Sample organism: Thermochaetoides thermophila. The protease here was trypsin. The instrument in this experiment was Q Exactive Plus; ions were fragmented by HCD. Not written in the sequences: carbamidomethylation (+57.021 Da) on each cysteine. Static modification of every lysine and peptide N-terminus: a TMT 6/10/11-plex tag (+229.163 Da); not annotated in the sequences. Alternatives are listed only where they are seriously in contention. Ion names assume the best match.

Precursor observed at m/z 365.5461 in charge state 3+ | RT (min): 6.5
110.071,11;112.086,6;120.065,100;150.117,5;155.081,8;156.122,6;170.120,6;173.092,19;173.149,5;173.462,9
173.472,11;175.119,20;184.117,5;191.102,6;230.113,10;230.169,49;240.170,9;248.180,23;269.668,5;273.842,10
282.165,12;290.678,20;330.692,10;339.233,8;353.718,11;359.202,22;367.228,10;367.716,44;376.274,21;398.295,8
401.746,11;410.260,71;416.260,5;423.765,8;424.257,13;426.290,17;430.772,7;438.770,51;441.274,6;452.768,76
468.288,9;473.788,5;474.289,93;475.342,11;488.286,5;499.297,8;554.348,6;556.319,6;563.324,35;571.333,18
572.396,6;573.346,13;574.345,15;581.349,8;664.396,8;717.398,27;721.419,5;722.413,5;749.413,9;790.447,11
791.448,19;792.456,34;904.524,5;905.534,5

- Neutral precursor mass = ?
  The value is 1093.616 Da, the product of (m/z − 1.00728) and 3.

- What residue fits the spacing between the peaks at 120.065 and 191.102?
  The gap amounts to 71.037; the matching residue is alanine (A) at residue mass 71.037.

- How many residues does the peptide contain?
  Peptide length = 9 residues.

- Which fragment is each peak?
  y1 = 120.065; b7++ = 452.768; tag ion = 230.169; b5++ = 367.716; b3-NH3 = 563.324; b5-NH3 = 717.398; b5-NH3++ = 359.202; b3++ = 290.678; y2-H2O = 173.092; b3-NH3++ = 282.165; imm H = 110.071; y3-H2O = 230.113; b1 = 367.228; b4-NH3++ = 330.692; a1 = 339.233; y2 = 191.102; imm R-NH3 = 112.086; b8++ = 488.286; b7 13C = 905.534; b1++ = 184.117; b7 = 904.524

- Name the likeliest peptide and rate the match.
    HGRPGIGAT [0.98]

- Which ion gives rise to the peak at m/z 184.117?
  The m/z 184.117 peak is b1++, meaning the first residue (H), charge 2+.

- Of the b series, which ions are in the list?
  b1, b3, b5, b7 and b8.

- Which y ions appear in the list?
  y1 and y2.